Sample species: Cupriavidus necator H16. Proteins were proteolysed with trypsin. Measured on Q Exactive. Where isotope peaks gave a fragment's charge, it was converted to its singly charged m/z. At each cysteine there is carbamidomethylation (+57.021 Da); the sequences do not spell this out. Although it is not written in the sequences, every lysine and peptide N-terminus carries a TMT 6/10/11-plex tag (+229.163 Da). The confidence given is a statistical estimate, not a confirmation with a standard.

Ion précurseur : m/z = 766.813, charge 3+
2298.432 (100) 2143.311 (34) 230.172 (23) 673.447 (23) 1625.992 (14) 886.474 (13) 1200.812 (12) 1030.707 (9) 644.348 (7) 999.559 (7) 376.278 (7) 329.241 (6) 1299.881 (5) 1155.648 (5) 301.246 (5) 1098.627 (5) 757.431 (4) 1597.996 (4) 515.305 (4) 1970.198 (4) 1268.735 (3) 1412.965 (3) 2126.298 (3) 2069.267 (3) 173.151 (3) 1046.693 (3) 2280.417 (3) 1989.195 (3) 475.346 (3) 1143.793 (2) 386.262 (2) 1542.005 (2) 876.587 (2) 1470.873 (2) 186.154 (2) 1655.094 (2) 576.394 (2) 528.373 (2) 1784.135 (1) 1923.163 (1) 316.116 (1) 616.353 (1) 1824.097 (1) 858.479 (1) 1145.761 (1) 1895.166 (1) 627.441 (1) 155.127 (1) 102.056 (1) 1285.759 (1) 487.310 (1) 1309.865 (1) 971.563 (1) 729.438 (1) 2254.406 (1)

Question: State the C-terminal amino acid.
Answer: It is lysine (K).

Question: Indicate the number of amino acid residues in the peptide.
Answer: The peptide is 15 residues long.

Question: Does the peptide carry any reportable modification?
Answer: No reportable modification.

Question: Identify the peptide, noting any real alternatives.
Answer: VGEEIEIVGIKPTVK
Chance of being right: 99%

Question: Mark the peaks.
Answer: imm E (102.056); tag ion (230.172); a1 (301.246); int GEE (316.116); b1 (329.241); y1 (376.278); b2 (386.262); y2 (475.346); a3 (487.310); b3 (515.305); int GIK (528.373); y3 (576.394); a4 (616.353); int VGIK (627.441); b4 (644.348); y4 (673.447); a5 (729.438); b5 (757.431); a6 (858.479); b6 (886.474); a7 (971.563); b7 (999.559); y5 (1030.707); b8 (1098.627); y6 (1143.793); b9 (1155.648); y7 (1200.812); b10 (1268.735); y8 (1299.881); y9 (1412.965); y10 (1542.005); a11 (1597.996); b11 (1625.992); y11 (1655.094); y12 (1784.135); b13 (1824.097); y13-H2O (1895.166); b14 (1923.163); y14 (1970.198); p (2298.432)